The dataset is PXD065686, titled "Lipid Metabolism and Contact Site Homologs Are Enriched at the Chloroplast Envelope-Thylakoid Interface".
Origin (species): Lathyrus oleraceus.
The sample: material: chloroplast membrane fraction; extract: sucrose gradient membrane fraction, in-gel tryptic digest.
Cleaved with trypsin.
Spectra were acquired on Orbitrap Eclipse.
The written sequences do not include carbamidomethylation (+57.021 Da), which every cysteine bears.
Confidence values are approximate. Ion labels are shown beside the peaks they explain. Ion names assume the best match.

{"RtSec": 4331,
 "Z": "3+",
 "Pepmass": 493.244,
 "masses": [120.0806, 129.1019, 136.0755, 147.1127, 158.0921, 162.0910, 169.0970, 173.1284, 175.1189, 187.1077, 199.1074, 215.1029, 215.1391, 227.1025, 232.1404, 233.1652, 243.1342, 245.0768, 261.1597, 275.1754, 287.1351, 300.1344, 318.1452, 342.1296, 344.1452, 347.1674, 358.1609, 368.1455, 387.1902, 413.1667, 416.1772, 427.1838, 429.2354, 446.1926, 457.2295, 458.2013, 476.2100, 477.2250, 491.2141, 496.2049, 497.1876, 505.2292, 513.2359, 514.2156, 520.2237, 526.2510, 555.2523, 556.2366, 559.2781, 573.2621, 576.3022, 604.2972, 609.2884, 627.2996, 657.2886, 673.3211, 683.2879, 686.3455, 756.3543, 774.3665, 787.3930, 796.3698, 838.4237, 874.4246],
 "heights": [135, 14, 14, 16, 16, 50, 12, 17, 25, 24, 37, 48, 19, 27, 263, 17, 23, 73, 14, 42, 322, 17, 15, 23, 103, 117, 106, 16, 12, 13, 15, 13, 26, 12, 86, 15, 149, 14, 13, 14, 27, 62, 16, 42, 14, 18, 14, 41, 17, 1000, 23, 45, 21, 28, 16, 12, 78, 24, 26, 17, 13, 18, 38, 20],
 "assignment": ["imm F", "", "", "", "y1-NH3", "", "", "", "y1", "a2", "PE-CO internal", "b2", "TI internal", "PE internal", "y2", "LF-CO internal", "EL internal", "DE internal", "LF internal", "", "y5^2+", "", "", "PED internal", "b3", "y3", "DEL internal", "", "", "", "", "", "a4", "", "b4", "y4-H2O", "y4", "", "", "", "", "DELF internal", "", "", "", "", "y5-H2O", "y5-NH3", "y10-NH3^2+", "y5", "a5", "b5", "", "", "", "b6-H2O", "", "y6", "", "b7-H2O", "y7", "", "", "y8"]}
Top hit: VDELFSTIPEDGR
Confidence: firm
Intensity explained: 82% | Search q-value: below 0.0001 | Protein match: NAD(P)-binding domain-containing protein (KIW84_075688, A0A9D4ZZT6) | Position in protein: 344-356 | Species: Pisum sativum | Residues whose order the peaks leave open: V1-D2